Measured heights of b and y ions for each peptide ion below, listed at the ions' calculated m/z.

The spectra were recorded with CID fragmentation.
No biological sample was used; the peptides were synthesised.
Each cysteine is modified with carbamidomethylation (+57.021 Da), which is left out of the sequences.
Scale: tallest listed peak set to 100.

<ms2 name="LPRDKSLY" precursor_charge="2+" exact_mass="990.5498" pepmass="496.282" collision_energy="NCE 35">
<peak_mz>182.081 295.165 305.687 349.203 367.245 382.197 391.214 405.745 439.740 482.272 510.292 610.367 625.319 697.399 781.420 810.483 878.473</peak_mz>
<rel_int>9 10 3 14 3 2 3 100 34 12 3 34 2 27 4 13 4</rel_int>
<assignment>"y1" "y2" "b5++" "b6++" "b3" "y3" "y6++" "b7++" "y7++" "b4" "y4" "b5" "y5" "b6" "y6" "b7" "y7"</assignment>
</ms2>

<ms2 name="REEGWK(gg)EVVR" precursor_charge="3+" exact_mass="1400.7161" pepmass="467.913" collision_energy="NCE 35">
<peak_mz>175.119 187.132 274.187 286.151 329.651 373.256 415.194 450.720 472.215 494.272 502.298 515.241 558.793 564.775 614.309 623.315 658.294 744.436 900.432</peak_mz>
<rel_int>12 1 17 6 4 93 16 50 5 10 100 11 2 14 13 1 63 12 2</rel_int>
<assignment>"y1" "y3++" "y2" "b2" "b5++" "y3" "b3" "b6++" "b4" "y7++" "y4" "b7++" "y8++" "b8++" "b9++" "y9++" "b5" "y5" "b6"</assignment>
</ms2>

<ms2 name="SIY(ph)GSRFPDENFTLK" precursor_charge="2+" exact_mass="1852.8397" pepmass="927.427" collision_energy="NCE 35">
<peak_mz>260.197 361.245 433.716 444.153 446.192 482.243 494.718 501.174 508.313 552.232 555.777 588.207 616.753 622.356 633.828 673.774 677.344 705.854 744.308 747.308 751.398 797.832 827.369 854.374 866.425 883.911 891.376 963.478 988.429 1103.456 1110.547 1232.498 1266.648 1346.541 1353.680 1410.701 1493.610 1594.657 1653.731 1707.741</peak_mz>
<rel_int>3 6 3 30 2 5 3 7 22 8 6 19 5 19 4 13 1 31 34 21 71 20 44 29 37 81 76 48 9 100 24 23 10 32 6 5 30 17 3 10</rel_int>
<assignment>"y2" "y3" "y7++" "b3" "b7++" "y8++" "b8++" "b4" "y4" "b9++" "y9++" "b5" "b10++" "y5" "y10++" "b11++" "y11++" "y12++" "b6" "b12++" "y6" "b13++" "y13++" "b14++" "y7" "y14++" "b7" "y8" "b8" "b9" "y9" "b10" "y10" "b11" "y11" "y12" "b12" "b13" "y13" "b14"</assignment>
</ms2>

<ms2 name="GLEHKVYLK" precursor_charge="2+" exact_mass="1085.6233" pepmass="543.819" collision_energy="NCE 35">
<peak_mz>171.113 260.197 394.245 414.224 423.260 437.214 458.766 470.766 515.308 522.329 565.309 650.424 664.378 787.482 827.441 916.525 940.525</peak_mz>
<rel_int>8 16 78 8 41 24 22 24 14 38 24 46 35 65 38 24 100</rel_int>
<assignment>"b2" "y2" "y6++" "b7++" "y3" "b4" "y7++" "b8++" "y8++" "y4" "b5" "y5" "b6" "y6" "b7" "y7" "b8"</assignment>
</ms2>

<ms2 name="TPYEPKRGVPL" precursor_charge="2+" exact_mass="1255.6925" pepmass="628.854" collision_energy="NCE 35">
<peak_mz>199.108 229.155 328.223 358.684 362.171 383.750 448.272 465.246 491.214 514.780 529.803 541.346 563.306 578.330 669.441 716.361 766.493 872.462 895.536 929.484 1028.552 1058.599</peak_mz>
<rel_int>3 54 1 2 11 19 3 2 35 37 53 10 13 60 2 2 100 4 27 2 88 14</rel_int>
<assignment>"b2" "y2" "y3" "b6++" "b3" "y7++" "y8++" "b8++" "b4" "b9++" "y9++" "y5" "b10++" "y10++" "y6" "b6" "y7" "b7" "y8" "b8" "b9" "y9"</assignment>
</ms2>

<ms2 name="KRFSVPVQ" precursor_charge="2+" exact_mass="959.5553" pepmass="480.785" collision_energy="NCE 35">
<peak_mz>147.076 246.145 285.203 343.198 358.216 407.750 416.737 432.272 442.266 519.304 618.372 676.366 715.425 814.493 832.468</peak_mz>
<rel_int>28 4 4 69 7 39 5 2 4 2 100 3 6 89 4</rel_int>
<assignment>"y1" "y2" "b2" "y3" "b6++" "b7++" "y7++" "b3" "y4" "b4" "b5" "y6" "b6" "b7" "y7"</assignment>
</ms2>

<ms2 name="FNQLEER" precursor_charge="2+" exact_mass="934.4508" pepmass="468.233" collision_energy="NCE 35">
<peak_mz>175.119 262.119 304.162 337.677 390.177 394.698 433.204 503.261 546.288 632.304 674.347 761.346 788.390</peak_mz>
<rel_int>8 42 35 8 25 9 61 15 74 11 100 4 14</rel_int>
<assignment>"y1" "b2" "y2" "y5++" "b3" "y6++" "y3" "b4" "y4" "b5" "y5" "b6" "y6"</assignment>
</ms2>

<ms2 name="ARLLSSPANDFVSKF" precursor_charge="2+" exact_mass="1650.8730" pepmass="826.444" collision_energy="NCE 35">
<peak_mz>294.181 341.230 363.219 381.213 454.314 455.759 480.282 512.759 513.272 541.346 556.275 586.807 599.791 627.350 628.378 636.341 679.857 712.875 725.430 742.377 743.904 790.925 796.468 856.420 910.510 927.457 1024.510 1025.537 1111.542 1172.606 1198.574 1271.674 1358.706 1424.742</peak_mz>
<rel_int>6 1 1 13 6 1 4 1 5 8 1 6 2 25 25 1 5 3 5 4 20 4 11 2 10 2 14 58 5 27 5 100 36 3</rel_int>
<assignment>"y2" "b3" "b7++" "y3" "b4" "b9++" "y4" "y9++" "b10++" "b5" "y10++" "b11++" "y11++" "y5" "b6" "b12++" "b13++" "y13++" "b7" "y6" "b14++" "y14++" "b8" "y7" "b9" "y8" "y9" "b10" "y10" "b11" "y11" "b12" "b13" "y13"</assignment>
</ms2>

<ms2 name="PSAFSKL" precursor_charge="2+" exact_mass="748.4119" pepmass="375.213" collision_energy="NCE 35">
<peak_mz>132.102 185.092 256.129 260.197 309.666 326.687 347.229 403.198 490.230 494.297 565.334 618.325 652.366</peak_mz>
<rel_int>18 40 17 8 28 2 17 15 22 35 100 42 88</rel_int>
<assignment>"y1" "b2" "b3" "y2" "b6++" "y6++" "y3" "b4" "b5" "y4" "y5" "b6" "y6"</assignment>
</ms2>

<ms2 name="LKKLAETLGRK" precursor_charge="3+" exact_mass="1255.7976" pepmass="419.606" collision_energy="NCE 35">
<peak_mz>147.113 237.163 242.186 287.687 342.226 352.208 360.235 370.281 387.727 392.750 444.269 449.292 473.319 483.365 508.317 554.402 555.853 572.364 574.367 683.445 703.410 774.447 784.493 887.531</peak_mz>
<rel_int>2 3 12 23 7 3 23 3 7 4 30 5 12 2 100 2 9 21 10 7 2 2 2 3</rel_int>
<assignment>"y1" "y4++" "b2" "y5++" "b6++" "y6++" "y3" "b3" "y7++" "b7++" "y8++" "b8++" "y4" "b4" "y9++" "b5" "b10++" "y10++" "y5" "b6" "y6" "y7" "b7" "y8"</assignment>
</ms2>

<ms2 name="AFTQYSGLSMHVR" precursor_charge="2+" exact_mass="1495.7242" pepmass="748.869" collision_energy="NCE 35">
<peak_mz>274.187 320.160 411.246 448.219 525.263 542.287 589.293 611.282 612.279 629.319 639.817 661.814 698.314 713.351 742.403 799.424 868.420 886.456 955.452 1049.520 1086.492 1177.578 1223.551 1278.626 1322.620</peak_mz>
<rel_int>8 4 17 5 4 21 10 12 3 61 76 2 7 13 13 56 13 100 5 78 4 13 10 6 18</rel_int>
<assignment>"y2" "b3" "y3" "b4" "y9++" "y4" "y10++" "b5" "b11++" "y5" "y11++" "b12++" "b6" "y12++" "y6" "y7" "b8" "y8" "b9" "y9" "b10" "y10" "b11" "y11" "b12"</assignment>
</ms2>

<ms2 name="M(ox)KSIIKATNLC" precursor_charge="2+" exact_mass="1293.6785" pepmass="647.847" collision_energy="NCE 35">
<peak_mz>276.138 292.133 363.170 394.739 406.175 466.765 476.254 502.284 507.223 510.281 558.826 574.329 578.260 589.338 706.355 717.433 788.470 819.439 889.518 932.523 1003.560 1019.555 1116.645 1147.650</peak_mz>
<rel_int>43 18 16 4 5 2 27 18 14 4 100 4 14 73 55 16 16 54 16 43 20 84 39 2</rel_int>
<assignment>"b2" "y2" "b3" "b7++" "y3" "y8++" "b4" "b9++" "y4" "y9++" "b10++" "y10++" "y5" "b5" "y6" "b6" "b7" "y7" "b8" "y8" "b9" "y9" "b10" "y10"</assignment>
</ms2>

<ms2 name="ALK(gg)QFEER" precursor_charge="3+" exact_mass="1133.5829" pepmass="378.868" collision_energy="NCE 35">
<peak_mz>175.119 185.128 214.137 217.106 278.166 290.640 304.162 351.700 354.669 416.222 427.266 433.204 475.738 532.280 555.325 580.273 708.331</peak_mz>
<rel_int>3 18 4 2 14 15 21 12 10 9 7 33 100 5 7 26 2</rel_int>
<assignment>"y1" "b2" "b3++" "y3++" "b4++" "y4++" "y2" "b5++" "y5++" "b6++" "b3" "y3" "y6++" "y7++" "b4" "y4" "y5"</assignment>
</ms2>

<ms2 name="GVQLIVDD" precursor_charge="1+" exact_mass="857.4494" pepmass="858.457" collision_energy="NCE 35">
<peak_mz>285.156 398.240 461.224 511.324 574.308 610.392 702.367 725.419</peak_mz>
<rel_int>6 23 1 73 4 100 8 39</rel_int>
<assignment>"b3" "b4" "y4" "b5" "y5" "b6" "y6" "b7"</assignment>
</ms2>